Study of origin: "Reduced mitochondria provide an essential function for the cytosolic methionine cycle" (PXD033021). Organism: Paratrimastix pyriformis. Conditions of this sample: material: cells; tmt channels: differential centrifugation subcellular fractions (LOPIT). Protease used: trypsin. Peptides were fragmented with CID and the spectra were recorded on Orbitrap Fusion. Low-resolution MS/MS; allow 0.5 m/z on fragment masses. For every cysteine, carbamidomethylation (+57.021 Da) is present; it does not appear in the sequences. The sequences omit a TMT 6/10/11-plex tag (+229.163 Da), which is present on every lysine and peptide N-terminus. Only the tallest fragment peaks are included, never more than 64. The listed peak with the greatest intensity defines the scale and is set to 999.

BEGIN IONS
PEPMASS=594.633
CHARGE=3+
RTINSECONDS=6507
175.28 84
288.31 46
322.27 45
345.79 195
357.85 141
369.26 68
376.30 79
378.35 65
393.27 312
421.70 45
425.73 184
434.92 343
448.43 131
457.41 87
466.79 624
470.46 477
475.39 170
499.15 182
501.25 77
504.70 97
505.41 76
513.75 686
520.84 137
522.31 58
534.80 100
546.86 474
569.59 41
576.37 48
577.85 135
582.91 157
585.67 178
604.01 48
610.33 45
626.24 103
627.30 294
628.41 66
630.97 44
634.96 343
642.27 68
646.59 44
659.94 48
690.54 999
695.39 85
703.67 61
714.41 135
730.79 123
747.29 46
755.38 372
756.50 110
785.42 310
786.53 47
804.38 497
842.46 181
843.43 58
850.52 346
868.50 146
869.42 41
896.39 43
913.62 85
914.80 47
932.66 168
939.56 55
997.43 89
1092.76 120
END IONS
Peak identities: y1 (175.28); y2 (322.27); y3 (393.27); y4 (522.31); y6 (690.54); y6^2 (345.79); y7 (850.52); y7^2 (425.73); y8 (997.43); y9^2 (534.80); b4 (585.67); b5 (714.41); b5^2 (357.85); b6 (785.42); b7 (932.66); b7^2 (466.79); b8 (1092.76); b8^2 (546.86); b10^2 (630.97); b11^2 (695.39); b12^2 (730.79); b13^2 (804.38); y3-17 (376.30); y4-17 (505.41); y5-17 (576.37); b6+i (786.53)
Candidates, best first:
* AANVEAFCPAEAFR, firm
PTMs: only the fixed ones
Bond coverage: 9 of 13
Protein's organism: Paratrimastix pyriformis
Measured neutral mass: 1780.877 Da
Peptide ends: one end was not made by the enzyme
Residues whose order the peaks leave open: A1-V4, P9-A10